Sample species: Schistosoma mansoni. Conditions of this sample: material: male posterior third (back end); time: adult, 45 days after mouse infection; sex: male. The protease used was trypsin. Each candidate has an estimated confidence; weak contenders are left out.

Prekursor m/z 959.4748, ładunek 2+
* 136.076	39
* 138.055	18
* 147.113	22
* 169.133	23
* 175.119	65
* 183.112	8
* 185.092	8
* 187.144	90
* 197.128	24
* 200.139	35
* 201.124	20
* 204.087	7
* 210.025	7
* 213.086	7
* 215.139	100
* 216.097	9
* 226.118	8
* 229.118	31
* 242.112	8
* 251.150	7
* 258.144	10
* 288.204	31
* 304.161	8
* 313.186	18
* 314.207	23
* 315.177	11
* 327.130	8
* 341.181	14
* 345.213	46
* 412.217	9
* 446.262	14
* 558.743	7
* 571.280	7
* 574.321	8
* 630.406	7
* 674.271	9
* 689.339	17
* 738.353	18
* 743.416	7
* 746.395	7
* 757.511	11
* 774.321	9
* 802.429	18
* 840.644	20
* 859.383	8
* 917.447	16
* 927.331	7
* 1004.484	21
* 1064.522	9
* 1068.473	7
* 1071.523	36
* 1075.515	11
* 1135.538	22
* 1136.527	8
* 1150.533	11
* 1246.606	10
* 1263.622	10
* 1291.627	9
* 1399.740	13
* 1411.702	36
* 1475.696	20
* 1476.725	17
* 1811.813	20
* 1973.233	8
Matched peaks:
| m/z | ion |
|---|---|
| 147.113 | y1 |
| 345.213 | y3 |
| 446.262 | y4 |
| 574.321 | y5 |
| 689.339 | y6 |
| 802.429 | y7 |
| 917.447 | y8 |
| 1135.538 | y10 |
| 1291.627 | y12 |
| 1475.696 | y14 |
| 738.353 | y14++ |
| 215.139 | b2 |
| 314.207 | b3 |
| 1071.523 | y10-CH4SO |
| 1411.702 | y14-CH4SO |
| 197.128 | b2-H2O |
| 187.144 | a2 |
| 242.112 | PSG internal |
| 341.181 | PSGV internal |
| 412.217 | PSGVA internal |
ID: TIVEPSGVAM(ox)DIDQTPTK
Confidence: secure
Theoretical neutral mass: 1916.9401 Da; Error: -2.6 ppm; Share of listed intensity explained: 47%; Source protein: 26S proteasome non-ATPase regulatory subunit 4 (O17453); Organism: Schistosoma mansoni; Order not shown by the fragments: T1-I2, P5-S6, G7-V8, A9-M10, P16-T17